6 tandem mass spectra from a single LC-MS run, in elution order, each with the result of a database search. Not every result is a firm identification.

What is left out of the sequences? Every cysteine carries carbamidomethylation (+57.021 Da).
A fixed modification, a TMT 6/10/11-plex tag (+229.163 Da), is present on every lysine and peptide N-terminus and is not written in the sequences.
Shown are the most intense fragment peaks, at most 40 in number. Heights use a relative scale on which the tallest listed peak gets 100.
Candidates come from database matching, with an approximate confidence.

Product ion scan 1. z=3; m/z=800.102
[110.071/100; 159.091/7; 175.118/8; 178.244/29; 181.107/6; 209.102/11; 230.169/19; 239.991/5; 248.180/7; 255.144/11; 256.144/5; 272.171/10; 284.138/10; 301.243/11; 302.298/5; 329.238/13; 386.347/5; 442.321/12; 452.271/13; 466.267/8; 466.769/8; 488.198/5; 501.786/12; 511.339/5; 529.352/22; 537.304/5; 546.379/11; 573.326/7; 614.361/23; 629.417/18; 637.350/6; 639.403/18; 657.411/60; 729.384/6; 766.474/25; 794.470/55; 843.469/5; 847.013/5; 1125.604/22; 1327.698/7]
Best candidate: VLSQHHAAAQPWIN(deam)QTIPR selected as M+1 (probable)
Peak labels: 110.071: Imm-H, 159.091: Imm-W, 175.118: y1, 181.107: internal-HA-CO, 209.102: internal-HA, 230.169: intact tag, 255.144: y2-NH3, 256.144: internal-PW-CO, 272.171: y2, 284.138: internal-PW, 301.243: a1, 329.238: b1, 442.321: b2, 466.267: b6 2+, 466.769: b6 2+ 13C, 501.786: b7 2+, 511.339: b3-H2O, 529.352: b3, 537.304: b8 2+, 614.361: y5, 629.417: a4, 639.403: b4-H2O, 657.411: b4, 729.384: y6, 766.474: a5, 794.470: b5, 1125.604: y9

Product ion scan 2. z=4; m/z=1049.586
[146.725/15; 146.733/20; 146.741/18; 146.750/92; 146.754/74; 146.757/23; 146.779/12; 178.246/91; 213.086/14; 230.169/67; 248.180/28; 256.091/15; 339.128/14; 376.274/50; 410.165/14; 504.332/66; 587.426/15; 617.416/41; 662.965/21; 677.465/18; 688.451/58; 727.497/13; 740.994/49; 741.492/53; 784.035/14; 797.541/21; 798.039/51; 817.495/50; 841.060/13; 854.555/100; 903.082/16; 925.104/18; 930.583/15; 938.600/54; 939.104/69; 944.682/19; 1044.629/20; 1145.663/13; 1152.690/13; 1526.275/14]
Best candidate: KKPTPIQLNPAPDGSAVN(deam)GTSSAETNLEALQK selected as M+1 (likely)
Peak labels: 213.086: internal-PD, 230.169: intact tag, 376.274: y1, 504.332: y2, 587.426: b1, 617.416: y3, 688.451: y4, 740.994: b7 2+, 741.492: b7 2+ 13C, 797.541: b8 2+, 798.039: b8 2+ 13C, 817.495: y5, 854.555: b9 2+, 903.082: b10 2+, 930.583: y6, 938.600: b11 2+, 939.104: b11 2+ 13C, 944.682: b2, 1044.629: y7, 1145.663: y8

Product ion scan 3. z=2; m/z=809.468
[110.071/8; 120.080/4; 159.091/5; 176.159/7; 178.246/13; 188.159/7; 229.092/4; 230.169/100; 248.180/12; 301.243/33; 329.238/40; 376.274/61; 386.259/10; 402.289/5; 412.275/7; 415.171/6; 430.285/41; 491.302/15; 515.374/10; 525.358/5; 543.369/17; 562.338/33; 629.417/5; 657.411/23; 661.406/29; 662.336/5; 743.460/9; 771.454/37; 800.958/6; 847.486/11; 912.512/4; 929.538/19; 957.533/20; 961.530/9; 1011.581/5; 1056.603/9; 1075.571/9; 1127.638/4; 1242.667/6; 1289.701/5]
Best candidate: VTINNWVAN(deam)K (confident)
Peak labels: 159.091: Imm-W, 229.092: internal-NN, 230.169: intact tag, 301.243: a1, 329.238: b1, 376.274: y1, 402.289: a2, 412.275: b2-H2O, 415.171: internal-NNW, 430.285: b2, 491.302: y2, 515.374: a3, 525.358: b3-H2O, 543.369: b3, 562.338: y3, 629.417: a4, 657.411: b4, 661.406: y4, 743.460: a5, 771.454: b5, 800.958: precursor-NH3 2+, 847.486: y5, 929.538: a6, 957.533: b6, 961.530: y6, 1056.603: b7, 1075.571: y7, 1127.638: b8, 1242.667: b9, 1289.701: y9

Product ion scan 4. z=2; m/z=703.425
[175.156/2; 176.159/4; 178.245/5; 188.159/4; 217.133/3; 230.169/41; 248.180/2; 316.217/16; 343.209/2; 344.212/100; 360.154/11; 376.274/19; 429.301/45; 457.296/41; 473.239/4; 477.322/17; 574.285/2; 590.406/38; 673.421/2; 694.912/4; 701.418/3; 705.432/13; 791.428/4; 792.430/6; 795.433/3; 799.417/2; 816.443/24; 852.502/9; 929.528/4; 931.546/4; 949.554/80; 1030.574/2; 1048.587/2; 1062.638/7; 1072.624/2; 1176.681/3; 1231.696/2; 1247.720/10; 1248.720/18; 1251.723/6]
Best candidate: NIPFN(deam)LTK (confident)
Peak labels: 230.169: intact tag, 316.217: a1, 344.212: b1, 360.154: internal-PFN(deam), 376.274: y1, 429.301: a2, 457.296: b2, 473.239: internal-IPFN(deam), 477.322: y2, 574.285: internal-PFN(deam)LT, 590.406: y3, 673.421: a4, 694.912: precursor-NH3 2+, 701.418: b4, 705.432: y4, 799.417: b5-NH3, 816.443: b5, 852.502: y5, 929.528: b6, 931.546: y6-H2O, 949.554: y6, 1030.574: b7, 1062.638: y7

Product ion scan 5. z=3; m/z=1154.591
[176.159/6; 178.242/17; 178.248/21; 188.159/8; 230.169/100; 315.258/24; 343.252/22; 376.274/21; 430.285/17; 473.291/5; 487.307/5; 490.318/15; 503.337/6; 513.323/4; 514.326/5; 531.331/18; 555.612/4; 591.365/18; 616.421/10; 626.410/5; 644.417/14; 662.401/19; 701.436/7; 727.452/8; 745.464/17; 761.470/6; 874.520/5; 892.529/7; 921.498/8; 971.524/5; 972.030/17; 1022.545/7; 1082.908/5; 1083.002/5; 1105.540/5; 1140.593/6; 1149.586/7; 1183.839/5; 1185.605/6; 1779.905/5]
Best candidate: ISTLTFFN(deam)VSEKDYGN(deam)YTCVATNK (likely); ISTLTFFN(deam)VSEKDYGNYTCVATNK selected as M+1 (unlikely)
The extra dalton could be deamidation or an isotope peak.
Peak labels, taking the likeliest candidate: 230.169: intact tag, 315.258: a1, 343.252: b1, 376.274: y1, 430.285: b2, 473.291: y2-NH3, 487.307: internal-EK, 490.318: y2, 503.337: a3, 513.323: b3-H2O, 531.331: b3, 591.365: y3, 616.421: a4, 626.410: b4-H2O, 644.417: b4, 662.401: y4, 727.452: b5-H2O, 745.464: b5, 761.470: y5, 874.520: b6-H2O, 892.529: b6, 921.498: y6, 971.524: b13 2+, 1022.545: y7, 1185.605: y8

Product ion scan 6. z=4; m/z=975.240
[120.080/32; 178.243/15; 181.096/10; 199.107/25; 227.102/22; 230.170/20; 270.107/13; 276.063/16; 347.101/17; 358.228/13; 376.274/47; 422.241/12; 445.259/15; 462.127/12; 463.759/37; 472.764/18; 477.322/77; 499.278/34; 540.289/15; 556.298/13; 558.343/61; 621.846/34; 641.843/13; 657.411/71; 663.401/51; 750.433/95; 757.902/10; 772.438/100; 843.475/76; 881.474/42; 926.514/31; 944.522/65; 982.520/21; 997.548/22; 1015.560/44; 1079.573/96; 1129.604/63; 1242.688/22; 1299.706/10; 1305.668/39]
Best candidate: QSIVN(deam)ATANLGQSVTLVCDADGFPEPTMSWTK selected as M+1 (probable)
Peak labels: 120.080: Imm-F, 181.096: internal-PT-H2O, 199.107: internal-PT, 227.102: internal-PE, 230.170: intact tag, 276.063: internal-CD, 347.101: internal-CDA, 358.228: b1, 376.274: y1, 445.259: b2, 462.127: internal-CDAD, 477.322: y2, 540.289: y7 2+, 558.343: b3, 657.411: b4, 663.401: y3, 750.433: y4, 772.438: b5, 843.475: b6, 881.474: y5, 926.514: b7-H2O, 944.522: b7, 982.520: y6, 997.548: b8-H2O, 1015.560: b8, 1079.573: y7, 1129.604: b9, 1242.688: b10, 1299.706: b11, 1305.668: y9

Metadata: The sample was prepared from Mus musculus. Conditions of this sample: material: cerebral cortex; time: adult; extract: N-glycopeptides (HILIC and multi-lectin enrichment, PNGase F deglycosylated); fraction: 13. Protein digestion was performed with trypsin. Instrument: Orbitrap Fusion Lumos; fragmentation: HCD.